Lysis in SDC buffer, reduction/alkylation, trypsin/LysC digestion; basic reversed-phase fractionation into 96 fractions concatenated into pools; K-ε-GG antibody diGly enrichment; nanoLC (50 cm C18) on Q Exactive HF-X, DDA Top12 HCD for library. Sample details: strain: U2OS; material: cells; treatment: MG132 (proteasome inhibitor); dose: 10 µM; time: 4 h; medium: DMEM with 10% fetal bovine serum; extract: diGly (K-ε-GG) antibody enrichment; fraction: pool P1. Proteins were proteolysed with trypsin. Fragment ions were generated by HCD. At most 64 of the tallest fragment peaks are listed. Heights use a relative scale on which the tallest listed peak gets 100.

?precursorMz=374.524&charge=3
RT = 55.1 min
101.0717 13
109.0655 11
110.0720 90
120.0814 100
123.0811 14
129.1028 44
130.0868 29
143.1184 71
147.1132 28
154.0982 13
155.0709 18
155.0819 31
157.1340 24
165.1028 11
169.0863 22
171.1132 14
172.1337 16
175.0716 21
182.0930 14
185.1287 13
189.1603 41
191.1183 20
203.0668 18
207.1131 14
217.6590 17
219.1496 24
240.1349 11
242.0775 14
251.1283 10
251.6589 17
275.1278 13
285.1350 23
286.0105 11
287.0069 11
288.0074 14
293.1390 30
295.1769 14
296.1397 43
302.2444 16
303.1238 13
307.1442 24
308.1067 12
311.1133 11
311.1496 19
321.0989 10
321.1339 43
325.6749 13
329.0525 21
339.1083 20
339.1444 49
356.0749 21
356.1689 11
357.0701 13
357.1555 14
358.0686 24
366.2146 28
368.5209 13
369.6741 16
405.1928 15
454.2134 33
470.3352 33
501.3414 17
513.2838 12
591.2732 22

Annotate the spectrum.
147.1132 y1 +K | 307.1442 y2 +C[Carbamidomethyl] | 454.2134 y3 +F | 591.2732 y4 +H | 296.1397 y4(2+) | 369.6741 y5(2+) +F | 405.1928 y6(2+) +A | 129.1028 y1-18 | 130.0868 y1-17 | 182.0930 b2-18 | 295.1769 b3-18 | 366.2146 b4-18 | 513.2838 b5-18 | 325.6749 b6-18(2+) | 101.0717 a1 | 368.5209 parent-18(3+) | 110.0720 Imm-H | 120.0814 Imm-F

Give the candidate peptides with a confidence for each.
QALAFHFC[Carbamidomethyl]K
Match confidence: 99%